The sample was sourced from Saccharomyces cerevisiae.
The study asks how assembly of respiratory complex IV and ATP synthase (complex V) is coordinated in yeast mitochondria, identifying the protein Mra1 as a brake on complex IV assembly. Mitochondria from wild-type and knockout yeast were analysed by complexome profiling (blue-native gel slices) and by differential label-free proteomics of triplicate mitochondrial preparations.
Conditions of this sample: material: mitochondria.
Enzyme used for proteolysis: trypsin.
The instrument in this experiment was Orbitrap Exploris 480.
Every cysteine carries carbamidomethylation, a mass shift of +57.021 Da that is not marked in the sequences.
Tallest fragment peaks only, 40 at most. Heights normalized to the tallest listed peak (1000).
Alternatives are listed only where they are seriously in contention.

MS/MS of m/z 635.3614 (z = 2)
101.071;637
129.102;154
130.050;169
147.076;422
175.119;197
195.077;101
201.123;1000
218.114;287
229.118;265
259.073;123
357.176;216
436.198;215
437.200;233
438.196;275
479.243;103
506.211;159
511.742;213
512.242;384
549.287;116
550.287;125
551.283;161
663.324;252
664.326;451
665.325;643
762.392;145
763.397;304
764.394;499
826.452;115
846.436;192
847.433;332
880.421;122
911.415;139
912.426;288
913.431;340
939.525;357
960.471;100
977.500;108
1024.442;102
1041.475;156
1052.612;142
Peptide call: KAPGQSTVGLLAQ
Assignment confidence: good, 90%
Modifications: none
Elemental formula: C55H96N16O18
Precursor error: -0.5 ppm
Cleavages seen: 3 of 12
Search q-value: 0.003
Protein: Mitochondrial phosphate carrier protein (MIR1, P23641)
Location: 247-259
Species: Saccharomyces cerevisiae
Neutral mass: 1268.708 Da
Stretches of unproven order: K1-L10
Fragment annotation:
101.071;637 (Q immonium)
129.102;154 (unassigned)
130.050;169 (y1-NH3)
147.076;422 (y1)
175.119;197 (unassigned)
195.077;101 (unassigned)
201.123;1000 (unassigned)
218.114;287 (y2)
229.118;265 (unassigned)
259.073;123 (unassigned)
357.176;216 (unassigned)
436.198;215 (unassigned)
437.200;233 (unassigned)
438.196;275 (unassigned)
479.243;103 (unassigned)
506.211;159 (unassigned)
511.742;213 (unassigned)
512.242;384 (unassigned)
549.287;116 (unassigned)
550.287;125 (unassigned)
551.283;161 (unassigned)
663.324;252 (unassigned)
664.326;451 (unassigned)
665.325;643 (unassigned)
762.392;145 (unassigned)
763.397;304 (unassigned)
764.394;499 (unassigned)
826.452;115 (unassigned)
846.436;192 (unassigned)
847.433;332 (unassigned)
880.421;122 (unassigned)
911.415;139 (unassigned)
912.426;288 (unassigned)
913.431;340 (unassigned)
939.525;357 (b10)
960.471;100 (unassigned)
977.500;108 (unassigned)
1024.442;102 (unassigned)
1041.475;156 (unassigned)
1052.612;142 (b11)